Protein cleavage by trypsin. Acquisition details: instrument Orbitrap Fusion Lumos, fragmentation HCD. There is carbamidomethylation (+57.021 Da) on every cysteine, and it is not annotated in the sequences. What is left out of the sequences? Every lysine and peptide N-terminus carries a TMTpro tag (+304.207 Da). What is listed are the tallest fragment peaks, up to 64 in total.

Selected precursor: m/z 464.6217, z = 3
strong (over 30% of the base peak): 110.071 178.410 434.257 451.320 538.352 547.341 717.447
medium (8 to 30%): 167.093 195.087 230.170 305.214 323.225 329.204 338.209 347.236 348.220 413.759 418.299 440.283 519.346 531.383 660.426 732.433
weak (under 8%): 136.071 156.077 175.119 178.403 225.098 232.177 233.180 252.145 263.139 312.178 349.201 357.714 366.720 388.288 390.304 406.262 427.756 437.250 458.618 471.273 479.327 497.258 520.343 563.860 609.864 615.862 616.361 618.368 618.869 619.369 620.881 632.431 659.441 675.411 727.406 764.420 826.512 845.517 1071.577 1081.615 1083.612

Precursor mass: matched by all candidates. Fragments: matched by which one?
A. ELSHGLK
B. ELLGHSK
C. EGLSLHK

B
A count of matched b and y ions gives 5 for A, 13 for B and 3 for C.

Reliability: firm
Labelled peaks: 110.071 immonium H | 167.093 int GH-CO | 195.087 int GH | 225.098 int HS | 305.214 whole tag | 329.204 y3-H2O²⁺ | 338.209 y3²⁺ | 357.714 y4-H2O²⁺ | 366.720 y4²⁺ | 406.262 a1 | 427.756 b5²⁺ | 434.257 b1 | 451.320 y1 | 458.618 prec-H2O³⁺ | 471.273 b6²⁺ | 519.346 a2 | 520.343 y2-H2O | 538.352 y2 | 547.341 b2 | 632.431 a3 | 660.426 b3 | 675.411 y3 | 717.447 b4 | 732.433 y4 | 845.517 y5